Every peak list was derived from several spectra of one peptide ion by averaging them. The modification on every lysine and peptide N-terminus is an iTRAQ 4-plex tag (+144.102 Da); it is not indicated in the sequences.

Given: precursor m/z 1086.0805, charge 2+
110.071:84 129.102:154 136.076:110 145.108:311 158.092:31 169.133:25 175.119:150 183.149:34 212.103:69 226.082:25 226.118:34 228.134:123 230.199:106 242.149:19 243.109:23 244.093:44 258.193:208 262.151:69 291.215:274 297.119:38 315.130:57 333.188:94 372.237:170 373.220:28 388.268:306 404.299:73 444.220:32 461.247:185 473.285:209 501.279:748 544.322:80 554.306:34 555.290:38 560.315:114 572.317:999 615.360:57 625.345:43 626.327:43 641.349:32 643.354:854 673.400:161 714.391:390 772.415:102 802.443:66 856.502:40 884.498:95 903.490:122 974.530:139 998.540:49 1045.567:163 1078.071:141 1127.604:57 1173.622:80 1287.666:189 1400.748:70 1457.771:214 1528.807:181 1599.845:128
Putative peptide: LNEAAAGLNQAATELVQASR [very high]
Calculated mass: 2170.1464 Da
Share of listed intensity explained: 82%
Identified fragments: 175.119: y1 +R; 262.151: y2 +S; 333.188: y3 +A; 461.247: y4 +Q; 560.315: y5 +V; 673.400: y6 +L; 802.443: y7 +E; 903.490: y8 +T; 974.530: y9 +A; 1045.567: y10 +A; 1173.622: y11 +Q; 1287.666: y12 +N; 1400.748: y13 +L; 1457.771: y14 +G; 1528.807: y15 +A; 1599.845: y16 +A; 258.193: b1 +L; 372.237: b2 +N; 501.279: b3 +E; 572.317: b4 +A; 643.354: b5 +A; 714.391: b6 +A; 884.498: b8 +GL; 998.540: b9 +N; 158.092: y1-NH3; 444.220: y4-NH3; 554.306: b4-H2O; 555.290: b4-NH3; 625.345: b5-H2O; 626.327: b5-NH3; 230.199: a1; 473.285: a3; 544.322: a4; 615.360: a5; 856.502: a8; 226.082: NE-H2O internal; 228.134: LN internal; 242.149: AGL internal; 243.109: NQ internal; 244.093: NE internal; 297.119: NEA-H2O internal; 315.130: NEA internal; 145.108: intact tag

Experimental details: The sample analysed here came from Plasmodium falciparum. The experiment used HCD for fragmentation.